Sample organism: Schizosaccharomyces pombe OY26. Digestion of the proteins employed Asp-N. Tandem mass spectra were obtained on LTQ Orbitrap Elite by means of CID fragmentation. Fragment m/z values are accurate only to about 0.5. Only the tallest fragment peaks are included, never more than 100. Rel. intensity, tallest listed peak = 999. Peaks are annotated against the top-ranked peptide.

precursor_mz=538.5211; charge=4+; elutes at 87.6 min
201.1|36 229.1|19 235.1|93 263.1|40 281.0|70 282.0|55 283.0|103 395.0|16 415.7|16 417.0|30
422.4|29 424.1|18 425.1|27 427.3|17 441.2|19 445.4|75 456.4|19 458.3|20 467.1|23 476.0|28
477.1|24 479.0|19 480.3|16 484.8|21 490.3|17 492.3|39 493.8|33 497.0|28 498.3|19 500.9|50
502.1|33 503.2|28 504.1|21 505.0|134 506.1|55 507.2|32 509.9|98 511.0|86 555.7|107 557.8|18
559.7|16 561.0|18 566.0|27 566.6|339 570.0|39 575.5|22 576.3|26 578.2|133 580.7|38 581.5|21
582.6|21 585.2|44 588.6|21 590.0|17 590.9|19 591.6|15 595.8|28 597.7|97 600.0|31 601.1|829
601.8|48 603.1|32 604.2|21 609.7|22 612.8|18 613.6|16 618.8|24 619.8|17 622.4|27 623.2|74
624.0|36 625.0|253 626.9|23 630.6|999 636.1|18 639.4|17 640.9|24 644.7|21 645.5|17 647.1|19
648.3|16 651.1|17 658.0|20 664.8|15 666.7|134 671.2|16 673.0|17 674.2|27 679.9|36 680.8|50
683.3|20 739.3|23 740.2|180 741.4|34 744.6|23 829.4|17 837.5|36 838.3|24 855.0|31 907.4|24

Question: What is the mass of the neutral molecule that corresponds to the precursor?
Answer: Neutral mass = 4 × (m/z − 1.00728) = 2150.055 Da.

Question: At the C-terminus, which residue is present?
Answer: That is tyrosine (Y).

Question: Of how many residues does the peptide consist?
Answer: It has 18 residues.

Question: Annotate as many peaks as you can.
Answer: 509.9 is y8^2 | 566.6 is y9^2 +I | 630.6 is y16^3 | 263.1 is b2 +DF | 907.4 is b8 | 235.1 is a2 | 666.7 is b12-18^2 or b12-17^2

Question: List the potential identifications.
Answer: DFSKGEENLIESHIKEIY
Estimated confidence: near certain
Not ruled out: none close

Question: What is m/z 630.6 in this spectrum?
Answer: Assignment for m/z 630.6: y16^3, i.e. the last 16 residues (SKGEENLIESHIKEIY), charge 3+.

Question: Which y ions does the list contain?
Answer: y8, y9 and y16.

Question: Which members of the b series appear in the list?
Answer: b2 and b8.

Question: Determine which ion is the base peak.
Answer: m/z 630.6 corresponds to y16^3, i.e. the last 16 residues (SKGEENLIESHIKEIY), charge 3+.